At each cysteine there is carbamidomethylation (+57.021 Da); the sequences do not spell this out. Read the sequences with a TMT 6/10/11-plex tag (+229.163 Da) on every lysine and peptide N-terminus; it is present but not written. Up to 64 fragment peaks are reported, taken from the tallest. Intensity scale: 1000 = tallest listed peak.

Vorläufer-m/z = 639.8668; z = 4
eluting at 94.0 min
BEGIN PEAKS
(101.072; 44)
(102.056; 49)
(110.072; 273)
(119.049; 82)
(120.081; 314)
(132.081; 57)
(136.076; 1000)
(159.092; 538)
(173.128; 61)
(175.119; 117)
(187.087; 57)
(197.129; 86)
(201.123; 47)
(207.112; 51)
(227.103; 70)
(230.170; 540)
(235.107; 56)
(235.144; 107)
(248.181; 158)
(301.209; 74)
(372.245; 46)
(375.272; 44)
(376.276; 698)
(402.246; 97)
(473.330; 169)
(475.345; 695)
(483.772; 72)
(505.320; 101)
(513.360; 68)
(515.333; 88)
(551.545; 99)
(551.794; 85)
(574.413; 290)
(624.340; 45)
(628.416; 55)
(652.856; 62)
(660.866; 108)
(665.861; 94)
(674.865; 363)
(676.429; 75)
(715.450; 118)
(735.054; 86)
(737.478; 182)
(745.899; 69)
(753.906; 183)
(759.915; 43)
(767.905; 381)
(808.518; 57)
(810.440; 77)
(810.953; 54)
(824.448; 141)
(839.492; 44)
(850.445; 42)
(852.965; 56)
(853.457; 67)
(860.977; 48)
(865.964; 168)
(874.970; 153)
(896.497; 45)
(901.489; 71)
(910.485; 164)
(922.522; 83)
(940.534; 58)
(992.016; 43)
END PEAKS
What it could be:
1. AAFQYRPPSTWLTAYVVK (confidence 99%)
Molecular formula: C117[13C]8H188N26[15N]2O29; Monoisotopic mass: 2555.4306 Da; Precursor mass error: +2.9 ppm; Bonds covered: 13 of 17; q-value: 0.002
Explained peaks: 101.072 imm. Q, 120.081 imm. F, 136.076 imm. Y, 159.092 imm. W, 207.112 AY-28 internal, 230.170 cleaved tag, 235.107 AY internal, 301.209 b1, 372.245 b2, 376.276 y1, 475.345 y2, 483.772 b6^2, 574.413 y3, 624.340 b9^2, 665.861 b10-18^2, 674.865 b10^2, 737.478 y4, 767.905 b11^2, 808.518 y5, 810.440 b5, 824.448 b12^2, 865.964 b13-18^2, 874.970 b13^2, 901.489 b14-18^2, 910.485 b14^2, 992.016 b15^2

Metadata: Organism(s): Bos taurus. Sample details: material: serum. The protease here was trypsin. The spectra were recorded on Q Exactive.